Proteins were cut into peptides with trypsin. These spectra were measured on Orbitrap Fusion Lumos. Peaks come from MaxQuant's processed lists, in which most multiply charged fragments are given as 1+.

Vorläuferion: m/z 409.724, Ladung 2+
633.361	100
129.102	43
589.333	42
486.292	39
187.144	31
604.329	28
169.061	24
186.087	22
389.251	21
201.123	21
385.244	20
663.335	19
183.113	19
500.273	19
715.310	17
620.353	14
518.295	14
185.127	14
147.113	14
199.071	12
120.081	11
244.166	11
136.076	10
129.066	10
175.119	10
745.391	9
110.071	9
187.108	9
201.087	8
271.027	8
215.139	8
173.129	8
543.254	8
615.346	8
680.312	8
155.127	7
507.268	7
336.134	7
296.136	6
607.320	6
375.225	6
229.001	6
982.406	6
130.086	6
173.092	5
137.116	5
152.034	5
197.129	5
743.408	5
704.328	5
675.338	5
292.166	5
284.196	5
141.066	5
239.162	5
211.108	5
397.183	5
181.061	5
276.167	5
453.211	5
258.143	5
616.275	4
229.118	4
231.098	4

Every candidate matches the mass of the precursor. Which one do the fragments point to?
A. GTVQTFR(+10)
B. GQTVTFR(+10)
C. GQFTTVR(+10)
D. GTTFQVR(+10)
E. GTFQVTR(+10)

Candidate C, GQFTTVR(+10).

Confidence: firm, 99%
What each peak is: imm F = 120.081 | b2-NH3 = 169.061 | y1 = 185.127 | b2 = 186.087 | y2 = 284.196 | y3 = 385.244 | y4 = 486.292 | y5-H2O = 615.346 | y5 = 633.361 | y6-H2O = 743.408